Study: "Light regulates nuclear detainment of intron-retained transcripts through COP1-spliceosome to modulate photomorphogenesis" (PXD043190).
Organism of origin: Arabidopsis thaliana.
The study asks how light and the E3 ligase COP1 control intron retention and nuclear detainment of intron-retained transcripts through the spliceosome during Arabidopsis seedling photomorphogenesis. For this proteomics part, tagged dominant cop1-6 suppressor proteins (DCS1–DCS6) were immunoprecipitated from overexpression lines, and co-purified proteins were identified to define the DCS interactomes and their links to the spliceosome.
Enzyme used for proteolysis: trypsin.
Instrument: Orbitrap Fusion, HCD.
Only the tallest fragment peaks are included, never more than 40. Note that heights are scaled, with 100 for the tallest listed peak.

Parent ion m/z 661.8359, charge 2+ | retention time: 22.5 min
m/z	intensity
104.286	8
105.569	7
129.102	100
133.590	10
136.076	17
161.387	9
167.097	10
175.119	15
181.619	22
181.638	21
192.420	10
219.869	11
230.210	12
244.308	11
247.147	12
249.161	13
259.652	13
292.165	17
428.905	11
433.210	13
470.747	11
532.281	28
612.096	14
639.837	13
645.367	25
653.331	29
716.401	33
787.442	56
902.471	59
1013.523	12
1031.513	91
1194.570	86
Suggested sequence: KYEDAALQTQR
Estimated confidence: 0.99
Not ruled out: none
Calculated mass: 1321.6626 Da | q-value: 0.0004 | Order not fixed by the main ion series: Q8-Q10
Labelled peaks:
104.286	8	unknown
105.569	7	unknown
129.102	100	unknown
133.590	10	unknown
136.076	17	immonium Y
161.387	9	unknown
167.097	10	unknown
175.119	15	y1
181.619	22	unknown
181.638	21	unknown
192.420	10	unknown
219.869	11	unknown
230.210	12	unknown
244.308	11	unknown
247.147	12	unknown
249.161	13	unknown
259.652	13	unknown
292.165	17	b2
428.905	11	unknown
433.210	13	unknown
470.747	11	unknown
532.281	28	y4
612.096	14	unknown
639.837	13	unknown
645.367	25	y5
653.331	29	p-NH3(2+)
716.401	33	y6
787.442	56	y7
902.471	59	y8
1013.523	12	unknown
1031.513	91	y9
1194.570	86	y10